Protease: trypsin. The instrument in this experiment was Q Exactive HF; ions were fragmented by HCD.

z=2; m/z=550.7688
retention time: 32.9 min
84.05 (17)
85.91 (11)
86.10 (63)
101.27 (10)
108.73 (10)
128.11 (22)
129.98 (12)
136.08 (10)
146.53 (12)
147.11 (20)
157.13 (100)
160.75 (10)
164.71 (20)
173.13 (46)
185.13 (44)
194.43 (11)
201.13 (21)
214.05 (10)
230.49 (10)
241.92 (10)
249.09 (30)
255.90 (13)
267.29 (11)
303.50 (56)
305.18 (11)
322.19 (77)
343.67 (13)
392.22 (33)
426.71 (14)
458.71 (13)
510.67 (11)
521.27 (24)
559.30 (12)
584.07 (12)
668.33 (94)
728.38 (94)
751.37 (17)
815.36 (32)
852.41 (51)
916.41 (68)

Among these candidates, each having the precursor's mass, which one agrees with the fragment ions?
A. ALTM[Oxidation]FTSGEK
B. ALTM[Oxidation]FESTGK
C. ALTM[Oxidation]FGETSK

B, ALTM[Oxidation]FESTGK.

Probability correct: 99%
Fragment ions: 147.11 -> y1+ | 305.18 -> y3+ | 392.22 -> y4+ | 521.27 -> y5+ | 668.33 -> y6+ | 815.36 -> y7+ | 916.41 -> y8+ | 458.71 -> y8++ | 185.13 -> b2+ | 852.41 -> y8-CH4SO+ | 426.71 -> y8-CH4SO++ | 157.13 -> a2+ | 249.09 -> int. TM[Oxidation] | 84.05 -> immonium E-H2O | 86.10 -> immonium L/I